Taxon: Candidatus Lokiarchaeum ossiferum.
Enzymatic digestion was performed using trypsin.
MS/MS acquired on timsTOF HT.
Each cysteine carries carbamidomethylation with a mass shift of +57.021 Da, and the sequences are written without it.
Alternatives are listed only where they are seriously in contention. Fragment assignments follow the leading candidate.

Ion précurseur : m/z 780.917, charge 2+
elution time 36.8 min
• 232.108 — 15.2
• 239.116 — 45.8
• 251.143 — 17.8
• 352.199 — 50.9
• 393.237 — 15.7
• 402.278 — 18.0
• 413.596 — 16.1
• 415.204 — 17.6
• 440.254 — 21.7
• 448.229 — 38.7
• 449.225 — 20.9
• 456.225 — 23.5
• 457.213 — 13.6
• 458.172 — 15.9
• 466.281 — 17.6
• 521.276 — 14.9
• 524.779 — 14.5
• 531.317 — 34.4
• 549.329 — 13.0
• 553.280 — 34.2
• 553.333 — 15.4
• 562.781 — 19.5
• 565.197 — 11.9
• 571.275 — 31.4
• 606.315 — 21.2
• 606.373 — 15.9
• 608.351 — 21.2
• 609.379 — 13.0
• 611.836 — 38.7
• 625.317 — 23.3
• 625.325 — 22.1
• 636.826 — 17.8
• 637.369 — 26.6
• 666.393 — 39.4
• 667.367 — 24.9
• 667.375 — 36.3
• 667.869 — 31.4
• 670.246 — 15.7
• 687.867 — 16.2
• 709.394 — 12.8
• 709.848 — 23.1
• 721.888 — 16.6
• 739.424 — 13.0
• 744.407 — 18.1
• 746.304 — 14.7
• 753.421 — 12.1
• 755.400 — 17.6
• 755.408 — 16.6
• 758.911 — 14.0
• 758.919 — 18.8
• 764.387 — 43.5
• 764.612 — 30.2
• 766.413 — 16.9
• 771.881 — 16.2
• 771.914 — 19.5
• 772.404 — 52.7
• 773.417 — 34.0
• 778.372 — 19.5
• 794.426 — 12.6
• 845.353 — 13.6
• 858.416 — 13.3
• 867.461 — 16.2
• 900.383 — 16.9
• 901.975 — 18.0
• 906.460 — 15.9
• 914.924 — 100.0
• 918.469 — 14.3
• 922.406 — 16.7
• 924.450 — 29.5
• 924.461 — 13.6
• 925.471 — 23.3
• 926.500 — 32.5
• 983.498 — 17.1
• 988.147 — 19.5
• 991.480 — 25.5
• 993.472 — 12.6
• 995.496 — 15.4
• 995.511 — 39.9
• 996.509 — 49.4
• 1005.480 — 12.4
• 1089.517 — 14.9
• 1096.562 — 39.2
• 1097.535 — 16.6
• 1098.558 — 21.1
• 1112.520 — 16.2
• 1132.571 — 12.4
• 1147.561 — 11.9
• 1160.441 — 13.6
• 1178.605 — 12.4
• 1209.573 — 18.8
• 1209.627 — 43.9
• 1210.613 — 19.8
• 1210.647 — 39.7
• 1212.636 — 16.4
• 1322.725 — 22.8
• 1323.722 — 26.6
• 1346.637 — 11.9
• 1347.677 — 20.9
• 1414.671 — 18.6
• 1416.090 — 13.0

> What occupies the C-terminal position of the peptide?
Lysine, written K.

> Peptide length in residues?
The peptide is 14 residues long.

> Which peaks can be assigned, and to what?
402.278 y4, 666.393 y6, 924.461 y8, 995.511 y9, 1096.562 y10, 1209.627 y11, 1322.725 y12, 239.116 b2, 352.199 b3, 637.369 b6, 766.413 b7, 448.229 b8^2, 996.509 b9, 636.826 b11^2, 906.460 y8-18, 721.888 y13-17^2, 571.275 b10-18^2, 609.379 a6, 771.914 precursor-18^2, 772.404 precursor-17^2, 1323.722 y12 isotope

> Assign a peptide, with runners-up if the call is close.
THLLTAEETYIAAK [0.99]

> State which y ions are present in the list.
y4, y6, y8, y9, y10, y11 and y12.

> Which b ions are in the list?
b2, b3, b6, b7, b8, b9 and b11.

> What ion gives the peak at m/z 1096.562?
Assignment for m/z 1096.562: y10, i.e. the last 10 residues (TAEETYIAAK), charge 1+.

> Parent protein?
Uncharacterized protein (NEF87_001561, A0ABY6HPB8), residues 65 to 78.